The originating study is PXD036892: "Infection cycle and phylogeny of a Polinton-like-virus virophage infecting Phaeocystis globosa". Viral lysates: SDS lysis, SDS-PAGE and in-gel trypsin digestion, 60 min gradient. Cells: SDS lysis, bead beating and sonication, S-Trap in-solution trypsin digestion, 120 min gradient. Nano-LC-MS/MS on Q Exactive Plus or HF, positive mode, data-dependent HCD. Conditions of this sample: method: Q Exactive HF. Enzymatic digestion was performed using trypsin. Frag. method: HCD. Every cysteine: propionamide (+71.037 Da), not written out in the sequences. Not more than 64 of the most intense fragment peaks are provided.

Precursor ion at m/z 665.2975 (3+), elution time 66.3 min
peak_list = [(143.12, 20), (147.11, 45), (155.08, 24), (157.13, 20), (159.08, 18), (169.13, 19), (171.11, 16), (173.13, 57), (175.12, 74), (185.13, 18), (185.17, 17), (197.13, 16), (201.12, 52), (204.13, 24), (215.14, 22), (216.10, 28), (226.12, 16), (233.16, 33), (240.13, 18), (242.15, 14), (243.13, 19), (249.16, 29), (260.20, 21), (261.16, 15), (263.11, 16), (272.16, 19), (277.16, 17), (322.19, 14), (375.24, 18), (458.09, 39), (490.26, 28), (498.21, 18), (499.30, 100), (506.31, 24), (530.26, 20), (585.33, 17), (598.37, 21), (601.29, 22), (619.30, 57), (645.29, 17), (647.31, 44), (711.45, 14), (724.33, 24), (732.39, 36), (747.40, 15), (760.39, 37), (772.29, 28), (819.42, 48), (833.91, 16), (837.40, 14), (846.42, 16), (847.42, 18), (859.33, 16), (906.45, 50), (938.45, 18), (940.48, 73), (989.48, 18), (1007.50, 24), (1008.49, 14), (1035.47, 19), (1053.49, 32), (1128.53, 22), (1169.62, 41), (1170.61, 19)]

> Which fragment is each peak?
159.08 -> a2 | 175.12 -> y1 | 375.24 -> y3 | 490.26 -> y4 | 601.29 -> y5-H2O | 619.30 -> y5 | 732.39 -> y6 | 772.29 -> b7 | 819.42 -> y7 | 859.33 -> b8 | 906.45 -> y8 | 989.48 -> y9-H2O | 1007.50 -> y9

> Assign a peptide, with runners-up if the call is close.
{"ADAHDFDSQTSSLEDISR": "confident"}

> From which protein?
Photosystem I P700 chlorophyll a apoprotein A1 (psaA, G9FI90, Phaeocystis antarctica), residues 54 to 71 (not unique: other genes encoding it, 1).

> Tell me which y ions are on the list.
y1, y3, y4, y5, y6, y7, y8 and y9.